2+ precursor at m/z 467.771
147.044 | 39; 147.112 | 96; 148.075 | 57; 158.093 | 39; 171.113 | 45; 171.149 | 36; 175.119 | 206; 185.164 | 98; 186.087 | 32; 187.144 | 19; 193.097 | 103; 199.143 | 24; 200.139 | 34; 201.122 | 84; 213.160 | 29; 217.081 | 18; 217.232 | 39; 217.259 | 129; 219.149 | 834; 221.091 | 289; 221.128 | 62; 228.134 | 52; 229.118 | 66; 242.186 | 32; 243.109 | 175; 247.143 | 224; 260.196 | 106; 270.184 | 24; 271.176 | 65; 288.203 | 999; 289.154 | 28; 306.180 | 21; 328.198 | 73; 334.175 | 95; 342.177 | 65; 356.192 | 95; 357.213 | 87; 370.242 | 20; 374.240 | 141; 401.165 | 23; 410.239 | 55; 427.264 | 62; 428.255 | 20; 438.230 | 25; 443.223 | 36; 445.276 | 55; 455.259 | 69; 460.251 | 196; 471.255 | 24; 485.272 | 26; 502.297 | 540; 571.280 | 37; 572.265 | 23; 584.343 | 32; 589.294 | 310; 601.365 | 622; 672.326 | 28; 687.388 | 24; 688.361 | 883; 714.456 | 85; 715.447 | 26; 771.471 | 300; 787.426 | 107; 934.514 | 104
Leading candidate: YGIVGANLK - 0.99
Formula: C43H71N11O12
Share of listed intensity explained: 37%
Backbone bonds with an ion: 8 of 8
Source protein: Methylcrotonoyl-CoA carboxylase beta chain, mitochondrial (MCCC2, Q9HCC0)
Residues: 318-326
Organism: Homo sapiens
Residues the ladder does not order: none
Peak identities:
* 147.112 = y1
* 260.196 = y2
* 374.240 = y3
* 445.276 = y4
* 502.297 = y5
* 601.365 = y6
* 714.456 = y7
* 771.471 = y8
* 221.091 = b2
* 334.175 = b3
* 242.186 = y2-H2O
* 357.213 = y3-NH3
* 427.264 = y4-H2O
* 485.272 = y5-NH3
* 584.343 = y6-NH3
* 193.097 = a2
* 306.180 = a3
* 228.134 = internal VGA
* 243.109 = internal GAN
* 342.177 = internal VGAN
* 356.192 = internal GANL

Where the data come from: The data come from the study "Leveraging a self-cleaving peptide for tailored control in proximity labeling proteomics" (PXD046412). The sample was prepared from Homo sapiens. Sample details: material: cells; extract: streptavidin pull-down of biotinylated proteins. The peptides come from proteins digested with trypsin. Measured on Q Exactive HF. Note that fragments of known charge are reported as if singly charged.